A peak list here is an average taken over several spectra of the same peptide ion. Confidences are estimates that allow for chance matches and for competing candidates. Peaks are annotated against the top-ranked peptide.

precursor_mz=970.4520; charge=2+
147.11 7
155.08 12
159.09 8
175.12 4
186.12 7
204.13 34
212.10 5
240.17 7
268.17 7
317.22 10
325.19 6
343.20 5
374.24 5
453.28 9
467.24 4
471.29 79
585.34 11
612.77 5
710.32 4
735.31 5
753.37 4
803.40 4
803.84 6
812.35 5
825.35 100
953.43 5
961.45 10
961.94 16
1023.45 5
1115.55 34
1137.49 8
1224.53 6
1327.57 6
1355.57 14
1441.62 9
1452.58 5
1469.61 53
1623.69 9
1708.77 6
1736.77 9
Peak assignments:
| m/z | ion |
|---|---|
| 147.11 | y1 +K |
| 204.13 | y2 +G |
| 317.22 | y3 +I |
| 374.24 | y4 +G |
| 471.29 | y5 +P |
| 585.34 | y6 +N |
| 803.40 | y8 +SM |
| 1115.55 | y11 +PTN |
| 467.24 | b3 +FYR |
| 710.32 | b5 +EN |
| 825.35 | b6 +D |
| 1023.45 | b8 +PT |
| 1137.49 | b9 +N |
| 1224.53 | b10 +S |
| 612.77 | b10 2+ |
| 1355.57 | b11 +M |
| 1469.61 | b12 +N |
| 735.31 | b12 2+ |
| 1623.69 | b14 +PG |
| 812.35 | b14 2+ |
| 1736.77 | b15 +I |
| 186.12 | y2-H2O |
| 1452.58 | b12-NH3 |
| 803.84 | b14-NH3 2+ |
| 1327.57 | a11 |
| 1441.62 | a12 |
| 1708.77 | a15 |
| 961.45 | precursor-H2O 2+ |
| 961.94 | precursor-NH3 2+ |
| 155.08 | int(PG) |
| 212.10 | int(NP) |
| 268.17 | int(PGI) |
| 325.19 | int(PGIG) |
Match: FYRENDPTNSMNPGIGK
Probability correct: 0.99
Modifications: none; Formula: C83H126N24O28S; Bond coverage: 12 of 16; Source protein: Quinone-dependent D-lactate dehydrogenase (dld, P06149); Residues: 544-560; Protein's organism: Escherichia coli; Order not shown by the fragments: F1-R3, E4-N5, P7-T8

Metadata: The sample comes from Escherichia coli. The fragmentation method was HCD.